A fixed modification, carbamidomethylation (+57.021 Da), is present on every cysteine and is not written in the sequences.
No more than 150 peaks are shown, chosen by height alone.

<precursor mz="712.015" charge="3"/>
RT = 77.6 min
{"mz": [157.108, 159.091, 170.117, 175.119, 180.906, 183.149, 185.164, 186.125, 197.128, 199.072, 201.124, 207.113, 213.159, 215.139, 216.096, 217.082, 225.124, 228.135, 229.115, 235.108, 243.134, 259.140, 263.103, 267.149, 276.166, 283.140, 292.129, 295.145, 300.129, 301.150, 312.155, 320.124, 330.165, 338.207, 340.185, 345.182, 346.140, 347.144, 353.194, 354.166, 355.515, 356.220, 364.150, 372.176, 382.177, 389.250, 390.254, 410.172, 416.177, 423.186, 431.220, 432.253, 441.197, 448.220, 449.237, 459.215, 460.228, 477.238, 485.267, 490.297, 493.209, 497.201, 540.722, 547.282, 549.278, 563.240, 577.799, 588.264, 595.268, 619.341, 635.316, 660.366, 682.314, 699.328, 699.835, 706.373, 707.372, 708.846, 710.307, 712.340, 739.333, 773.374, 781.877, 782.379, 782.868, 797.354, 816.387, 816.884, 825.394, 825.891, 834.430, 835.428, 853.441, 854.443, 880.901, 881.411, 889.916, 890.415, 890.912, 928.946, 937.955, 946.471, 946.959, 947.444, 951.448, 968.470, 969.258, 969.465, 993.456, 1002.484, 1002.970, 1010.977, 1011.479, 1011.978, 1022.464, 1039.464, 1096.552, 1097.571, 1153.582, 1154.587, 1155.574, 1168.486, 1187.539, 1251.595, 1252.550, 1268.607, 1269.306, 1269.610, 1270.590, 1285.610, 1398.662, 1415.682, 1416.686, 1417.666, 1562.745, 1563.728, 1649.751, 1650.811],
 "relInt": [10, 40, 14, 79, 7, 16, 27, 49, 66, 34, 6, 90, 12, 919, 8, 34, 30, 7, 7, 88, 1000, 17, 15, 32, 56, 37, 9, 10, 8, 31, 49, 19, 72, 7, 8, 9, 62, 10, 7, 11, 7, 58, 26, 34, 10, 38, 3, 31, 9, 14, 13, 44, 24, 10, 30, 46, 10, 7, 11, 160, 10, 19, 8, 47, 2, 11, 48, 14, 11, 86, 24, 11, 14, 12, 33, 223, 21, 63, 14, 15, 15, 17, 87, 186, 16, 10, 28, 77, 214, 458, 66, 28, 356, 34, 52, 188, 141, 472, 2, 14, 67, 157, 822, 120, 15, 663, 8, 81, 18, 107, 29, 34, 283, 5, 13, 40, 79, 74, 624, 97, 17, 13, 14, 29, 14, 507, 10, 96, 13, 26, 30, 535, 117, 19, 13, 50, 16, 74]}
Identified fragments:
243.13 b2+
215.14 a2+
968.47 y8+
1153.58 y10+
1415.68 y12+
1268.61 y11+
853.44 y7+
706.37 y6+
825.39 y14++
881.41 y15-NH3++
490.30 y4+
889.92 y15++
1416.69 y12+ isotope
1154.59 y10+ isotope
1269.61 y11+ isotope
207.11 int SF-CO
235.11 int SF
781.88 y13++
619.34 y5+
969.47 y8+ isotope
1096.55 y9+
175.12 y1+
816.88 y14-NH3++
330.17 int IES
937.96 y16-NH3++
346.14 int ESF-H2O
356.22 b3+
276.17 y2+
880.90 y15-H2O++
312.16 int IES-H2O
186.13 y3-H2O++
389.25 y3+
372.18 int EIE
199.07 int ES-H2O
1010.98 y17++
217.08 int ES
854.44 y7+ isotope
699.84 y12-NH3++
267.15 int FF-CO
410.17 int FFD
301.15 int DGK
1398.66 y12-NH3+
225.12 b2-H2O+
1251.60 y11-NH3+
816.39 y14-H2O++
364.15 int ESF
707.37 y6+ isotope
497.20 int SFFD
320.12 int FDG
259.14 y2-NH3+
773.37 y13-NH3++
263.10 int FD
951.45 y8-NH3+
1562.75 y13+
354.17 int EIE-H2O
448.22 int FDGK
295.15 int FF
382.18 int SFF
347.14 int ESF-H2O isotope
157.11 y1-H2O+
345.18 y6-NH3++
416.18 int DGKD
338.21 b3-H2O+
390.25 y3+ isotope
ID: IEIESFFDGKDFSETLTR
ID confidence: 99%
Modified residues: none; Molecular formula: C96H144N22O33; Matched intensity: 66%; From protein: Endoplasmic reticulum chaperone BiP (SMACR_06157, A0A8S8ZYZ2); Measured neutral mass: 2133.023 Da

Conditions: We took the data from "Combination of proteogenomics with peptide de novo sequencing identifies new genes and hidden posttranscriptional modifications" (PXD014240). Organism: Sordaria macrospora. Recorded for this sample: strain: R19027 (wild type); genotype: wild type; genome: PRJNA391581; material: mycelium; time: 7 days; medium: BMM liquid medium; method: trypsin digestion, pH 8. Proteolytic enzyme: trypsin.